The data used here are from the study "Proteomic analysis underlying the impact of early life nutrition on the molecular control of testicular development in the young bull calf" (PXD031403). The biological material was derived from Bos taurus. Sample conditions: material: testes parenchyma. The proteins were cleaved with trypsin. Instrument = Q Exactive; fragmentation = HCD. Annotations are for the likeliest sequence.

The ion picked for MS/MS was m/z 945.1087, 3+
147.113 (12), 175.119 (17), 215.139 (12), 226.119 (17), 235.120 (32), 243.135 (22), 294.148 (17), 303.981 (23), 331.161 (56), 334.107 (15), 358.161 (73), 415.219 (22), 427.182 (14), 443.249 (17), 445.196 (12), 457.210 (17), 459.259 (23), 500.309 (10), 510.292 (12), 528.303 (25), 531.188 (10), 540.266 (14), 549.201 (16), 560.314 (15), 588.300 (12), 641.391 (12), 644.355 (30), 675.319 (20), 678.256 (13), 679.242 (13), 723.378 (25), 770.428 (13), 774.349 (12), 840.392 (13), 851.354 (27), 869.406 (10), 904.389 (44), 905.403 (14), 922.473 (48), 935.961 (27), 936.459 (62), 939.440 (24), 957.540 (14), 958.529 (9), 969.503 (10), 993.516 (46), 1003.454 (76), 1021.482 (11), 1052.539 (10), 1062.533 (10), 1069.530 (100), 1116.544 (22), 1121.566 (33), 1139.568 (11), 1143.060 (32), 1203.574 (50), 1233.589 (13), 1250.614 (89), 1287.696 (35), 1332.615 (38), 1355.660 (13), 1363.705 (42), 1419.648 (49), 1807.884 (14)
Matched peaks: y3 +PQS = 331.161; y4 +K = 459.259; y5 +E = 588.300; y9 = 1062.533; y11 +PK = 1287.696; y11 2+ = 644.355; y18 2+ = 1069.530; y19 2+ +F = 1143.060; y21 2+ +NT = 1250.614; b3 +ADM[+15.9949] = 334.107; b5 +NT = 549.201; b5-H2O = 531.188; b6-H2O = 678.256; b6-NH3 = 679.242; precursor-NH3 3+ = 939.440
Peptide candidates:
* ADM[+15.9949]NTFPNFTFEDPKFEVVEKPQS (prob. 90%)
Formula: C128H185N29O42S | Error: +3.2 ppm | Intensity explained: 29% | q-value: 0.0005 | From protein: ATP synthase peripheral stalk subunit F6, mitochondrial (ATP5PF, P02721) | Location: 85-108 | Order not shown by the fragments: A1-M3, N4-T5, P7-D13, P14-K15, F16-V19, P22-S24
Likely interfering peptide: LEDLSESIVNDFAYM[+15.9949]K [z=2] - y1 = 147.113; b2 = 243.135; y2 = 294.148; b3 = 358.161; y3 = 457.210; y5 = 675.319; b7 = 774.349; y7 = 904.389; y8 = 1003.454; y9 = 1116.544; y10 = 1203.574; y11 = 1332.615; y12 = 1419.648